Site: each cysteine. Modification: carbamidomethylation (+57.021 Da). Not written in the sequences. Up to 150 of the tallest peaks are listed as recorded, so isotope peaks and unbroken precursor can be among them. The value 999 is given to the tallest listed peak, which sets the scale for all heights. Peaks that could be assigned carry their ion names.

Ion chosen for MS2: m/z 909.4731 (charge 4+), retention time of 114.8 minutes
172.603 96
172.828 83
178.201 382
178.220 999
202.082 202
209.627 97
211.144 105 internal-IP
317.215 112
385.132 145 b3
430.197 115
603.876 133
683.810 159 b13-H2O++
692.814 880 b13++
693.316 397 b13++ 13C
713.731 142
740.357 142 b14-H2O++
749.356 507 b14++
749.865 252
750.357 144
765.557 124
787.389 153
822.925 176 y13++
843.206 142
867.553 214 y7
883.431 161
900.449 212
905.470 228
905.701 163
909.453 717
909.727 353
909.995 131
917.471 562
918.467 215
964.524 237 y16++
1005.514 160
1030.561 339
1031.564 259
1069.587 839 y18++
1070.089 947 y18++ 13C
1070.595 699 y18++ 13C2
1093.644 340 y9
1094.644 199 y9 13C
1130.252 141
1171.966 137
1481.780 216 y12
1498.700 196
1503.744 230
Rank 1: SCHTGLGRSAGWNIPIGLLYCDLPEPRKPLEK
Chance of being right: 90%
Chemical formula: C161H256N46O46S2
Monoisotopic mass: 3633.8548 Da
Explained intensity: 46%
Bonds covered: 8 of 31
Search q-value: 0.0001
Measured neutral mass: 3633.863 Da
Order not shown by the fragments: S1-H3, T4-N13, P15-I16, G17-L19, C21-L23, P24-E25, P26-K32

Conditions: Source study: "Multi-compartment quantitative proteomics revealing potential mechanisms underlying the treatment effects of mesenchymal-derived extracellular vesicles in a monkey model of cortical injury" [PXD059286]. In terms of species, the sample is from Macaca mulatta. Sample details: material: depleted plasma; health: cortical injury of primary motor cortex; time: 14 days after injury (before second infusion). Digestion protease: trypsin. Mass spectrometer: Orbitrap Fusion Lumos. Fragmentation method: HCD.